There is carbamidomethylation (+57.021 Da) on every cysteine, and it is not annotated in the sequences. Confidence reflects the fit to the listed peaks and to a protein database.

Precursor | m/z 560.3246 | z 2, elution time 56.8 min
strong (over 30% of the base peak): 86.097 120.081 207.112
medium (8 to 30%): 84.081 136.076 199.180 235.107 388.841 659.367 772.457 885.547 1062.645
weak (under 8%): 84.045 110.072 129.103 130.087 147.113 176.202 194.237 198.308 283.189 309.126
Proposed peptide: SFIINTPSLK (confidence 90%)
Modifications: none; Molecular formula: C52H86N12O15; Precursor error: +1.0 ppm; Cleavages seen: 4 of 9; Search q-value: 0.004
Identified fragments: 84.081 is imm(K-NH3); 86.097 is imm(L/I); 120.081 is imm(F); 129.103 is y1-H2O; 130.087 is y1-NH3; 147.113 is y1; 207.112 is a2; 235.107 is b2; 659.367 is y6; 772.457 is y7; 885.547 is y8

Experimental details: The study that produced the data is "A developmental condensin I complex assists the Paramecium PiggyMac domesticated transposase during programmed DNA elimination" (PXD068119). The sample was obtained from Paramecium tetraurelia. The study asks how the Paramecium PiggyMac (Pgm) domesticated transposase and its PgmL partners are targeted during programmed DNA elimination. Proximity labelling proteomes of Pgm and PgmL4a revealed condensin I subunits, and immunoprecipitations of a developmental condensin tested its physical links to the cleavage machinery. The digestion used trypsin. Spectra from timsTOF Pro 2.